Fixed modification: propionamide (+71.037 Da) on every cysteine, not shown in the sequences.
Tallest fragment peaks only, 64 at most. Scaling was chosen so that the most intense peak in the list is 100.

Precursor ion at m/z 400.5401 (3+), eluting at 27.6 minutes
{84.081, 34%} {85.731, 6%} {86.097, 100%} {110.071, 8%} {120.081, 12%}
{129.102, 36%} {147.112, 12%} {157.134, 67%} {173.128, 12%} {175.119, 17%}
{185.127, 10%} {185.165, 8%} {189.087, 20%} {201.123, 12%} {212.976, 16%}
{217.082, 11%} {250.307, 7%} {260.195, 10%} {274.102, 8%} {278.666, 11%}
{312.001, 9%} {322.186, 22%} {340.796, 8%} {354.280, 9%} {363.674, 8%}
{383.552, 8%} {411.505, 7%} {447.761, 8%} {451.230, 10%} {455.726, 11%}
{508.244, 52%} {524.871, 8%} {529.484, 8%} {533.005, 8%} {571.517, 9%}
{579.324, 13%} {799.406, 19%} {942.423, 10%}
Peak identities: 175.119: y1 +R, 322.186: y2 +F, 451.230: y3 +E, 579.324: y4 +K, 799.406: y6 +GY, 508.244: y8 2+ +SE, 185.127: b2 +AI, 455.726: y7-H2O 2+, 157.134: a2, 173.128: IS-CO internal, 189.087: SE-CO internal, 201.123: IS internal, 217.082: SE internal, 274.102: SEG internal, 84.081: immonium K-NH3, 86.097: immonium L/I, 120.081: immonium F
Putative peptide: AISEGYKEFR
Confidence in the match: confident, 99%
Modified residues: none
Bond coverage: 6 of 9
From protein: Cytidine deaminase (CDA, A0AAA9TAP6)
Protein positions: 74-83
Protein's organism: Bos taurus

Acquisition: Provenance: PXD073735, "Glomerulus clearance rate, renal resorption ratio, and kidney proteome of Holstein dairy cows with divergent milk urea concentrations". Organism: Bos taurus. Recorded for this sample: strain: German Holstein; material: kidney cortex and medulla; medium: total mixed ration, 15% crude protein. Proteins were cut into peptides with trypsin. Mass spectrometer used: Q Exactive HF.